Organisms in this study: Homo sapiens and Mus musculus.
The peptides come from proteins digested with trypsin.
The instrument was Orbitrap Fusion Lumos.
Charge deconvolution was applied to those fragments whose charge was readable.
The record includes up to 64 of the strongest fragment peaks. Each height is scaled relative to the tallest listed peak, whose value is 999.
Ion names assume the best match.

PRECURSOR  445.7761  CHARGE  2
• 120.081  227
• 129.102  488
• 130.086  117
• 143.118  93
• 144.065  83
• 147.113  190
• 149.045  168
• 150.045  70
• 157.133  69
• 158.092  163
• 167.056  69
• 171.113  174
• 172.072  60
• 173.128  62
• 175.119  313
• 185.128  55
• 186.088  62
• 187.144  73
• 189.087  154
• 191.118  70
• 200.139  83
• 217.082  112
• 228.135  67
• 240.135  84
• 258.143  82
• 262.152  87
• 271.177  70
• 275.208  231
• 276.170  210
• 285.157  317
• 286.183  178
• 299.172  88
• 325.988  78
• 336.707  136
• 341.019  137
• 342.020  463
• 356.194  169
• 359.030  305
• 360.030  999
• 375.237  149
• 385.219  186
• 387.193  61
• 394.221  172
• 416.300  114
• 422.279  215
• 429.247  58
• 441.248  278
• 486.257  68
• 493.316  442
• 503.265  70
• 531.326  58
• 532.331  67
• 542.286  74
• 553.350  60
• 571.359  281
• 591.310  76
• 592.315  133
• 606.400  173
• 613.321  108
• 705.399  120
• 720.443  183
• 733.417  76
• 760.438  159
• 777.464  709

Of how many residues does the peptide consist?
8 residues long.

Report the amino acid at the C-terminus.
K = lysine.

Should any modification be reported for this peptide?
Modifications to report: none.

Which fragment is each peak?
777.464 (y7+) | 129.102 (y1-H2O+) | 493.316 (y4+) | 285.157 (b3+) | 275.208 (y2+) | 120.081 (F immonium) | 422.279 (y3+) | 147.113 (y1+) | 720.443 (y6+) | 171.113 (b2+) | 606.400 (y5+) | 356.194 (int GNIA) | 760.438 (y7-NH3+) | 130.086 (y1-NH3+) | 143.118 (a2+) | 299.172 (int NIA)

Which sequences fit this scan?
LGNIAFKK
Certainty: confident